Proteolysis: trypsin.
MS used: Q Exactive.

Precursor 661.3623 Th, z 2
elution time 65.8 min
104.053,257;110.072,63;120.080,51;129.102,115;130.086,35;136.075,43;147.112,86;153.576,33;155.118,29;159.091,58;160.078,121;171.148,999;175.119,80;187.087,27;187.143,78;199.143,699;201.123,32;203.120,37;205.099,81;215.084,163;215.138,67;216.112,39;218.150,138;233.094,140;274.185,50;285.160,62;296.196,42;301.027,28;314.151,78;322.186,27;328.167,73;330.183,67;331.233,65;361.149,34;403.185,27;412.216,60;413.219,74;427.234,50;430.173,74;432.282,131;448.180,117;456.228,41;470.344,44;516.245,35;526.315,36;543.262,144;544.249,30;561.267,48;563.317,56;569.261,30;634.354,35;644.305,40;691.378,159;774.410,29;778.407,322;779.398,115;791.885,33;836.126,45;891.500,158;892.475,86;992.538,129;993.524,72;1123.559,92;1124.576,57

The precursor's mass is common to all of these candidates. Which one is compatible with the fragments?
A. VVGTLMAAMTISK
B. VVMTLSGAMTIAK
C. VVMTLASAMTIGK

Answer: B

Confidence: confident
Peak annotations: 147.112 -> y1; 218.150 -> y2; 331.233 -> y3; 432.282 -> y4; 563.317 -> y5; 634.354 -> y6; 691.378 -> y7; 778.407 -> y8; 891.500 -> y9; 992.538 -> y10; 199.143 -> b2; 330.183 -> b3; 129.102 -> y1-H2O; 130.086 -> y1-NH3; 201.123 -> y2-NH3; 413.219 -> b4-H2O; 171.148 -> a2; 187.143 -> internal TL-CO; 205.099 -> internal MT-CO; 215.084 -> internal MT-H2O; 215.138 -> internal TL; 233.094 -> internal MT; 361.149 -> internal GAMT; 104.053 -> Imm-M